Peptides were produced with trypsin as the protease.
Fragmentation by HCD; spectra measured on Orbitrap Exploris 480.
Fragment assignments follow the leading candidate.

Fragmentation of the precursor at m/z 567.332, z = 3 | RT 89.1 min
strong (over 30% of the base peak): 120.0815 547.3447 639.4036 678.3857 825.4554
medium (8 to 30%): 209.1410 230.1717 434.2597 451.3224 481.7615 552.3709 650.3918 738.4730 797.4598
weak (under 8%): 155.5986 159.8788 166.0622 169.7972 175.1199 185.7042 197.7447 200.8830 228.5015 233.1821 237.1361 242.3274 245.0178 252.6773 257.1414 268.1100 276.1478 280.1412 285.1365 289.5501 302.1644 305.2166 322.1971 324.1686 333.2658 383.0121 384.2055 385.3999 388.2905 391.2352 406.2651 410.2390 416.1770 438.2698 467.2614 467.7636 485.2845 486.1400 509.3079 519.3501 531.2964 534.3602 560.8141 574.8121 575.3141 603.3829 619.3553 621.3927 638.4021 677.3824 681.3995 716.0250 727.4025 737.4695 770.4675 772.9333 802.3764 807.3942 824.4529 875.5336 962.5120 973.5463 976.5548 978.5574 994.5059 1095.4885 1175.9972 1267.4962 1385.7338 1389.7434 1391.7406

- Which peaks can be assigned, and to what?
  {"y1": 451.3224, "y2": 552.3709, "y3": 639.4036, "y4": 738.4730, "y5": 875.5336, "y5^2": 438.2698, "b1": 434.2597, "b2": 547.3447, "b3": 678.3857, "b4": 825.4554, "b5": 962.5120, "b5^2": 481.7615, "b6^2": 531.2964, "b7^2": 574.8121, "y2-H2O": 534.3602, "y3-H2O": 621.3927, "a1": 406.2651, "a2": 519.3501, "a3": 650.3918, "a4": 797.4598, "internal HV-CO": 209.1410, "internal HV": 237.1361, "internal FH-CO": 257.1414, "internal FH": 285.1365, "internal HVS": 324.1686, "internal FHV": 384.2055, "internal MFH": 416.1770, "F immonium": 120.0815, "whole tag": 305.2166, "b7^2 isotope": 575.3141}

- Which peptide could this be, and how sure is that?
  (tmtpro)-EIMFHVSTK(tmtpro) (near certain, 99%)

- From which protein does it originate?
  Rap1 GTPase-activating protein 1 (Rap1gap, A2ALS5), residues 263 to 271; the same sequence is also encoded elsewhere (other genes: 1).

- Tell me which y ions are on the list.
  y1, y2, y3, y4 and y5.

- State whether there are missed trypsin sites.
  Count: 0.